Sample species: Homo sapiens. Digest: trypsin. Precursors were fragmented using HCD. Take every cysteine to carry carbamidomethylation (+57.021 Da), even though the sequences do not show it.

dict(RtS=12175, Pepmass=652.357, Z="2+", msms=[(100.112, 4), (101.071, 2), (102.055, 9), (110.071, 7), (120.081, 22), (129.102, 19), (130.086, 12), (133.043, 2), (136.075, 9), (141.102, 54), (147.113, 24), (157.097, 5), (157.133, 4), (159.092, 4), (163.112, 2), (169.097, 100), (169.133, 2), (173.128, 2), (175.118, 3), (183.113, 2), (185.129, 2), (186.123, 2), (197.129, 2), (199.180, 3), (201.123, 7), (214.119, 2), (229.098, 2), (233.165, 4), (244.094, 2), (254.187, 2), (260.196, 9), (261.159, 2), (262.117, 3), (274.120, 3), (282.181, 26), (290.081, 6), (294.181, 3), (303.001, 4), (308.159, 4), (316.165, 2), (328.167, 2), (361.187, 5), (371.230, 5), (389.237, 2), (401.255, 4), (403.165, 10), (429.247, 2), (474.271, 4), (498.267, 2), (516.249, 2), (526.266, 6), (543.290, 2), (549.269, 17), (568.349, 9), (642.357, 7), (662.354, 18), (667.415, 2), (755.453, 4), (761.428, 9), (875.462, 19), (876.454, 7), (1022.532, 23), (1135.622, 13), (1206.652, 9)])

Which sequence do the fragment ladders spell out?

Neutral mass 1302.699 Da (precursor m/z 652.357, 2+).

From the C-terminus, the y series, with water plus one proton (19.018) as its origin:
y1 147.113: +128.095 = K
y2 260.196: +113.083 = L/I
y3 389.237: +129.041 = E
y4 549.269: +160.032 = C(+57.02)
y5 662.354: +113.085 = L/I
y6 761.428: +99.074 = V
y7 875.462: +114.034 = N
y8 1022.532: +147.070 = F
y9 1135.622: +113.090 = L/I
y10 1206.652: +71.030 = A
What remains between the final y ion and the whole peptide (MH+)? 97.05 = P

We read the b series from the N-terminus, starting from a proton (1.007):
b2 169.097: +168.090 = tentatively A + P, order unknown
b3 282.181: +113.084 = L/I
b4 429.247: +147.066 = F
b5 543.290: +114.043 = N
b6 642.357: +99.067 = V
b7 755.453: +113.096 = L/I

The sequence assigned to this spectrum is PALFNVLCEIK, and its computed mass is 1302.701 Da. The masses do not tell L from I, so that choice is not read from the ladders.

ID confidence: confident, 99%
Assignments: 147.113 is y1, 260.196 is y2, 389.237 is y3, 549.269 is y4, 662.354 is y5, 761.428 is y6, 875.462 is y7, 1022.532 is y8, 1135.622 is y9, 1206.652 is y10, 169.097 is b2, 282.181 is b3, 429.247 is b4, 543.290 is b5, 642.357 is b6, 755.453 is b7, 129.102 is y1-H2O, 130.086 is y1-NH3, 371.230 is y3-H2O, 526.266 is b5-NH3, 141.102 is a2, 254.187 is a3, 401.255 is a4, 157.133 is int(AL-CO), 185.129 is int(AL), 186.123 is int(NV-CO), 214.119 is int(NV), 233.165 is int(LF-CO), 261.159 is int(LF), 262.117 is int(FN), 274.120 is int(LC), 290.081 is int(CE), 361.187 is int(FNV), 403.165 is int(LCE), 474.271 is int(LFNV), 516.249 is int(LCEI), 102.055 is imm(E), 120.081 is imm(F), 133.043 is imm(C(cam))